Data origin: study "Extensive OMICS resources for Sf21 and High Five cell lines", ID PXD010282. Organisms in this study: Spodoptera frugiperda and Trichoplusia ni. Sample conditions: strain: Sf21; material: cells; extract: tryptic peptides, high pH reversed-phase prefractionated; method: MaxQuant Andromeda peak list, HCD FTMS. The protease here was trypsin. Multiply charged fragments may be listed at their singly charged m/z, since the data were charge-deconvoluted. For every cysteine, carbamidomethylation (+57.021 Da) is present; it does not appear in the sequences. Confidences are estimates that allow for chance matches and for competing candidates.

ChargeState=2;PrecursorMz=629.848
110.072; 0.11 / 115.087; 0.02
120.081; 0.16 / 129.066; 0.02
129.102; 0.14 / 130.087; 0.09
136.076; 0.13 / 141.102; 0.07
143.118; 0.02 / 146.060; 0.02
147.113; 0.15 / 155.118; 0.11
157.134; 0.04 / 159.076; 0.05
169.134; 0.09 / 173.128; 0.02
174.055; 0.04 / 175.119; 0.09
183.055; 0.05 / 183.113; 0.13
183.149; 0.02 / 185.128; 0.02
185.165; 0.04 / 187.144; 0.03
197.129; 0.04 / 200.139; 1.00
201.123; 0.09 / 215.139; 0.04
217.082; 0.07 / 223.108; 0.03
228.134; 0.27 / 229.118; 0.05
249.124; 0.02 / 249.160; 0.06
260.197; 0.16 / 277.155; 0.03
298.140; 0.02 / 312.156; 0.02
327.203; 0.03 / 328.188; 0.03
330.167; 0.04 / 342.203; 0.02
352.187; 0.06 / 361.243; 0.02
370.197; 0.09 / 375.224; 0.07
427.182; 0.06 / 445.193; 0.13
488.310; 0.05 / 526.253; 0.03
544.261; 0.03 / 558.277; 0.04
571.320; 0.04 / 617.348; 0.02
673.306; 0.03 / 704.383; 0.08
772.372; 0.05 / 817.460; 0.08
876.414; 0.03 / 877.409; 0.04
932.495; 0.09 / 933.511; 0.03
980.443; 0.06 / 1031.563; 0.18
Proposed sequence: NIVDISELDIK (0.99)
Chemical formula: C55H95N13O20 | Monoisotopic mass: 1257.6816 Da | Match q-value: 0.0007 | Precursor neutral mass: 1257.681 Da
Peak annotations: 129.102: y1-H2O, 130.087: y1-NH3, 147.113: y1, 173.128: int(IS-CO), 183.113: int(IS-H2O), 200.139: a2, 201.123: int(IS), 217.082: int(SE), 228.134: b2, 229.118: int(DI), 260.197: y2, 312.156: int(ISE-H2O), 327.203: b3, 328.188: int(IVD), 330.167: int(ISE), 342.203: int(LDI), 375.224: y3, 445.193: int(DISE), 488.310: y4, 617.348: y5, 704.383: y6, 817.460: y7, 932.495: y8, 1031.563: y9